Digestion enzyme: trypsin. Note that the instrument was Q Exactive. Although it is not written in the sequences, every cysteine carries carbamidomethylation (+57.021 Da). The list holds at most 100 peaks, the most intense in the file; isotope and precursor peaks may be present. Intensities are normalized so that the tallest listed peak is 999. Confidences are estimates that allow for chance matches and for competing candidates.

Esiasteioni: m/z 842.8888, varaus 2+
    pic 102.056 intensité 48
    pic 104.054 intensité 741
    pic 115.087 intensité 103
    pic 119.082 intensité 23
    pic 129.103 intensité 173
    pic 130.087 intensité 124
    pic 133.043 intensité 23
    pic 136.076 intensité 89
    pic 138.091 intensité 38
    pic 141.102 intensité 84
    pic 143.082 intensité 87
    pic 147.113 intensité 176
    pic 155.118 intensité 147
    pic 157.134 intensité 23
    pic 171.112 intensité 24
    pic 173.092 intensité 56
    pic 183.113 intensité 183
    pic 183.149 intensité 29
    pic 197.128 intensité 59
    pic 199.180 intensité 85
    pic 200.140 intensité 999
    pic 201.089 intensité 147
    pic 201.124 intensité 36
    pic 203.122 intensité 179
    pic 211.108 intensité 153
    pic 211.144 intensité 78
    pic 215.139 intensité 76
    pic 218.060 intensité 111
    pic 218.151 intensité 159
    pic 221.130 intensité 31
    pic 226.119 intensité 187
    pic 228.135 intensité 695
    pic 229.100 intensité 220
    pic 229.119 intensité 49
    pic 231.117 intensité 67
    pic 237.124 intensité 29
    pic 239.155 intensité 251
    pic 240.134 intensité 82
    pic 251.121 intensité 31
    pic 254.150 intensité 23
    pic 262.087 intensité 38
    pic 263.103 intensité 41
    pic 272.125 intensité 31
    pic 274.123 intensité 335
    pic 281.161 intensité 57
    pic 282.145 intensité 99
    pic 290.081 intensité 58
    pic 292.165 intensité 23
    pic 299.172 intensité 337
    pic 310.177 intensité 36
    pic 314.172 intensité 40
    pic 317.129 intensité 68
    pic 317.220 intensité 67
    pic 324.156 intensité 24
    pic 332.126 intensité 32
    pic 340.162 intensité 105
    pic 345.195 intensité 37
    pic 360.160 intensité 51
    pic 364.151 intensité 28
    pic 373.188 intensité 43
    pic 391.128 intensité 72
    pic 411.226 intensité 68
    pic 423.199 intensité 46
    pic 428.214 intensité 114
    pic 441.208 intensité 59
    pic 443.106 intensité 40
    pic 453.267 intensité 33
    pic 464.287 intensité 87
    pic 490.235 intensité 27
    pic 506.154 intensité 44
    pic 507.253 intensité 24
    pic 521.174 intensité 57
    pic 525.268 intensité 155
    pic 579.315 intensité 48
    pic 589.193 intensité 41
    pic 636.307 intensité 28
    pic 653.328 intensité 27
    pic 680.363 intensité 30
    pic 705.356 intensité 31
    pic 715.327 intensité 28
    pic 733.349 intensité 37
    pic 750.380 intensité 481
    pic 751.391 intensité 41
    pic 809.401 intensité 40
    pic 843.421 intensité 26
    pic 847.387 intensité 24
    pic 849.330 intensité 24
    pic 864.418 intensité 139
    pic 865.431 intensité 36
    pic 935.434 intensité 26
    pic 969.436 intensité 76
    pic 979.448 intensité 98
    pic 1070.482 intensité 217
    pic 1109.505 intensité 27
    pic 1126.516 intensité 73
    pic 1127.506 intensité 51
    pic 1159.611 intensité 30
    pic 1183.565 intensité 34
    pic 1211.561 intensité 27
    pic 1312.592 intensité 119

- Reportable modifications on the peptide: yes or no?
  No, none.

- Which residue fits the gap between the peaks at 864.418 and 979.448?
  The spacing of 115.030 matches aspartate (D), whose residue mass is 115.027.

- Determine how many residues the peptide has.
  Its length is 14 residues.

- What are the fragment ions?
  200.14 a2
104.05 immonium M
228.14 b2
750.38 y6
299.17 b3
226.12 internal PQ
147.11 y1
129.10 y1-H2O
525.27 y4
211.11 b2-NH3
201.09 internal AE
864.42 y7
130.09 y1-NH3
428.21 b4
340.16 internal NPQ
282.15 b3-NH3
979.45 y8
136.08 immonium Y
1126.52 y9
411.23 y3
441.21 internal PQNT
281.16 b3-H2O
173.09 internal AE-CO
102.06 immonium E
263.10 internal FD
314.17 internal LAE
733.35 y6-NH3
310.18 y2
332.13 internal AEM
636.31 y5-NH3
1109.51 y9-NH3
653.33 y5
490.24 y8++
847.39 y7-NH3
507.25 y4-H2O
292.17 y2-H2O

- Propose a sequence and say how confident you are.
  NLAEMFDNPQNTYK (firm, 99%)
Probable second peptide in the scan: AAMVELTCETDFVAK, charge 2, m/z 842.90; its peaks: b2 143.08, y2 218.15, b3 274.12, y3 317.22, b4 373.19, y4 464.29, y5 579.32, y6 680.36, y7 809.40, y8 969.44, y9 1070.48, y10 1183.57